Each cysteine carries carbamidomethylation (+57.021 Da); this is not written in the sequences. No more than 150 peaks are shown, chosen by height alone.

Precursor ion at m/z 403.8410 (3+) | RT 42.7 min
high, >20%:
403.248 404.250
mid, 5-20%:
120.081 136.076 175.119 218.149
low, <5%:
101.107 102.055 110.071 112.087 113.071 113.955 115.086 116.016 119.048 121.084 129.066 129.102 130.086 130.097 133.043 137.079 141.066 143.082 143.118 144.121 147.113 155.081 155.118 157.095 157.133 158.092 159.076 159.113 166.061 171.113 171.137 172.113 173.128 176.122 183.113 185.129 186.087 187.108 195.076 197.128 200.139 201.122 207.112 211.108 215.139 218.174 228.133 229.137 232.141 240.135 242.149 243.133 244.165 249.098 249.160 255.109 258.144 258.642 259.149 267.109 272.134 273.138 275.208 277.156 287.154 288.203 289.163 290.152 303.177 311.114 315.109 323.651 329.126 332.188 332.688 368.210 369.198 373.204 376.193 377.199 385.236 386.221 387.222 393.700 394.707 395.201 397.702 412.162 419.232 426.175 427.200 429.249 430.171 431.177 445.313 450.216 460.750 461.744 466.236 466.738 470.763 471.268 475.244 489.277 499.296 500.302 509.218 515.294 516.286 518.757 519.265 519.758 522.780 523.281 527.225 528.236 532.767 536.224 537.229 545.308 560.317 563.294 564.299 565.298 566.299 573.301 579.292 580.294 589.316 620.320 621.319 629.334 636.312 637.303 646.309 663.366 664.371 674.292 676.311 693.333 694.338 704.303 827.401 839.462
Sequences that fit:
1. EHYPFCSNR (near certain, 99%)
Precursor error: -1.8 ppm; Share of listed intensity explained: 18%; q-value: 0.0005; Observed mass: 1208.501 Da; Order taken from the database: E1-H2
Assignments: 102.055: a1, 110.071: imm. H, 112.087: imm. R-NH3, 120.081: imm. F, 121.084: imm. F iso1, 133.043: imm. C(cam), 136.076: imm. Y, 137.079: imm. Y iso1, 158.092: y1-NH3, 175.119: y1, 249.098: b2-H2O, 255.109: b4-H2O^2, 267.109: b2, 272.134: y2-NH3, 289.163: y2, 376.193: y3, 377.199: y3 iso1, 412.162: b3-H2O, 430.171: b3, 431.177: b3 iso1, 509.218: b4-H2O, 527.225: b4, 536.224: y4, 537.229: y4 iso1, 674.292: b5

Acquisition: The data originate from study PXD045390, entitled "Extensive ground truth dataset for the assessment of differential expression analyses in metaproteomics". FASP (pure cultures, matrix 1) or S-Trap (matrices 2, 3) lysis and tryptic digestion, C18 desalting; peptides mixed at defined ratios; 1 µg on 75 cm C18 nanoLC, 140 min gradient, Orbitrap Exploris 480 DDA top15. Proteolytic enzyme: trypsin. Fragmentation was carried out by HCD, with Orbitrap Exploris 480 as the instrument.